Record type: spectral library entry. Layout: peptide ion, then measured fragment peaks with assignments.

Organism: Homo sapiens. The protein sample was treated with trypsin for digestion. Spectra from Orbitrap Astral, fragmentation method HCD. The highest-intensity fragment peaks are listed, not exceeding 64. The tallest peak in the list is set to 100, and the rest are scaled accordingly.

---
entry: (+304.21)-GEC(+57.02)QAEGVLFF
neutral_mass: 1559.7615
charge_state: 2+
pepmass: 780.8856
mz_values: [110.070,120.080,183.076,185.165,187.070,201.085,219.095,233.164,258.108,261.158,289.097,312.159,313.156,323.225,334.669,344.680,356.194,390.184,413.246,425.707,426.241,438.913,445.231,451.317,473.296,491.276,508.304,513.795,550.228,568.279,571.353,577.832,624.811,630.738,651.305,667.404,675.864,676.411,685.353,691.347,698.348,715.663,729.932,757.382,763.401,785.947,849.938,850.400,861.849,880.430,953.481,973.275,979.451,982.194,1010.579,1018.469,1035.465,1036.466,1112.548,1119.585,1135.529,1165.295,1247.681,1268.277]
intensity_values: [23,100,9,9,13,14,8,32,28,18,13,8,17,9,27,22,9,13,10,72,8,13,10,8,11,27,11,9,9,18,14,9,10,20,29,11,10,12,7,8,19,24,15,10,7,9,18,24,11,9,8,23,11,24,7,7,9,65,9,8,19,7,9,13]
ion: [null,"F immonium",null,null,null,null,null,null,"int. AEG",null,null,null,"y2+",null,null,null,null,null,null,null,"y3+",null,null,null,null,"b2+",null,null,null,null,null,null,null,null,"b3+",null,null,null,null,null,null,null,null,null,null,null,null,"b5+",null,null,null,null,"b6+",null,null,"b7-H2O+",null,"b7+",null,null,"b8+",null,null,null]
P(correct): 99%

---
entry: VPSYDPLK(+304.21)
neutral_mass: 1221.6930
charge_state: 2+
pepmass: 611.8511
mz_values: [110.071,136.075,157.097,167.081,169.133,175.118,183.149,185.092,197.127,211.143,212.102,215.104,223.106,230.169,233.180,251.102,266.149,284.160,305.213,330.144,331.230,348.154,366.128,371.229,372.199,372.695,375.190,388.288,405.317,419.226,437.210,447.223,451.320,463.181,500.325,501.319,506.336,507.339,509.778,550.385,559.779,562.250,562.315,564.402,574.384,609.678,643.450,660.454,661.456,663.397,670.333,678.852,726.681,736.419,758.476,776.482,939.550,963.490,1026.582,1060.586,1061.582,1062.581,1065.589,1067.609]
intensity_values: [3,11,13,8,20,3,6,26,20,3,3,3,10,8,5,6,6,7,10,14,19,11,7,4,3,2,2,5,2,4,4,2,55,53,2,2,2,2,2,2,2,6,6,16,3,3,2,2,100,3,2,2,6,7,3,15,6,3,10,3,4,6,6,5]
ion: [null,"Y immonium","int. PS-CO","int. PS-H2O","a2+",null,"int. PL-CO","int. PS","b2+","int. PL",null,null,"int. SY-CO",null,null,"int. SY","b3-H2O+","b3+","whole tag","int. PSY-H2O",null,"int. PSY","int. SYD",null,null,null,null,null,null,"a4+",null,"b4+","y1+","int. PSYD",null,null,null,null,null,null,null,"b5+","y7++","y2+",null,null,null,null,"y3+",null,null,null,null,null,"y4-H2O+","y4+","y5+",null,"y6+",null,null,null,null,null]
P(correct): 99%

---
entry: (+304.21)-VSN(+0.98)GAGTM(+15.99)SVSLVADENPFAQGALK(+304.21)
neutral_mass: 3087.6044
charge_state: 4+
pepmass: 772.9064
mz_values: [120.080,175.119,201.123,217.064,217.134,230.170,245.129,257.123,288.142,305.215,316.165,323.224,371.197,375.134,401.757,404.284,423.734,430.157,437.731,444.222,446.238,450.318,451.320,458.930,502.245,511.250,520.255,545.758,554.763,563.403,564.403,582.326,582.662,604.302,606.338,635.445,638.810,647.815,663.365,687.893,688.406,692.463,695.366,711.335,720.671,734.402,750.409,760.949,766.703,791.420,803.491,820.520,842.422,856.485,872.456,874.424,874.459,875.451,891.558,892.474,1039.522,1047.223,1135.678,1363.202]
intensity_values: [11,9,15,28,15,9,20,9,16,22,13,11,8,9,9,22,9,15,21,15,10,9,100,17,15,53,14,26,28,12,67,9,17,12,10,25,28,9,24,11,8,62,8,8,11,53,10,8,10,40,11,29,11,12,14,9,18,8,33,51,11,13,20,9]
ion: ["F immonium",null,"int. SL",null,"int. PF-CO",null,"int. PF","int. AQG",null,"whole tag","int. PFA",null,null,null,null,"b1+",null,"int. ADEN",null,"int. PFAQ",null,null,"y1+",null,null,null,null,null,null,null,"y2+",null,null,null,"b3+","y3+",null,null,"b4+",null,null,"y4+",null,null,null,"b5+",null,null,null,"b6+","y5-NH3+","y5+",null,null,null,null,"b7-H2O+","b7-NH3+","y6+","b7+",null,null,"y8+",null]
P(correct): 95%